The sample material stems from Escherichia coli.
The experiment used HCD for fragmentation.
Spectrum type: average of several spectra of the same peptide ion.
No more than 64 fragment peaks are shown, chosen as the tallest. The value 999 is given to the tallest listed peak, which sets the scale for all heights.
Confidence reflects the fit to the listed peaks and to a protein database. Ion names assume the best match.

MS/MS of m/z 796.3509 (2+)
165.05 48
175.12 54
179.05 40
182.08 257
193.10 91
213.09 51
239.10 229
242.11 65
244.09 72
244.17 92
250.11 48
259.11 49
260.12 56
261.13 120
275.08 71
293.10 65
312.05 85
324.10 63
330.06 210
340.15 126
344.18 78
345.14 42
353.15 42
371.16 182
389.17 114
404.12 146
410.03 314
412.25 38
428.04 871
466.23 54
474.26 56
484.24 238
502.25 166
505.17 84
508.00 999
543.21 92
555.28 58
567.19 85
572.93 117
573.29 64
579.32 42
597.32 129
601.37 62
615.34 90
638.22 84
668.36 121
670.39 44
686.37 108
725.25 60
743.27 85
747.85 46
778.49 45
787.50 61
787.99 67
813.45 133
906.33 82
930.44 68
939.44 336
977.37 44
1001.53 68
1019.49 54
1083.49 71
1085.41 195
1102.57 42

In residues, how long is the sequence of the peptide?
Length: 14 residues.

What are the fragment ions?
y_1 182.08, y_2 239.10, y_3 340.15, y_6 743.27, y_7 906.33, y_8 977.37, b_3 260.12, b_5 502.25, b_6 615.34, b_7 686.37, b_3-H2O 242.11, b_4-H2O 371.16, b_5-H2O 484.24, b_6-H2O 597.32, b_7-H2O 668.36, a_5 474.26, internal-TEL 344.18, internal-NET 345.14, internal-C[+57.0215]NE 404.12, internal-C[+57.0215]NET 505.17, internal-YC[+57.0215]NE 567.19

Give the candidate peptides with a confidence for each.
SATELLAYC[+57.0215]NETGY
Est. probability: 0.99

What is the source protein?
L-serine dehydratase 1 (sdaA, P16095), residues 173 to 186.

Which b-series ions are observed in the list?
b3, b5, b6 and b7.

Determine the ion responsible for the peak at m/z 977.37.
m/z 977.37, ion y_8, the last 8 residues (AYCNETGY), charge 1+.

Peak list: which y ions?
y1, y2, y3, y6, y7 and y8.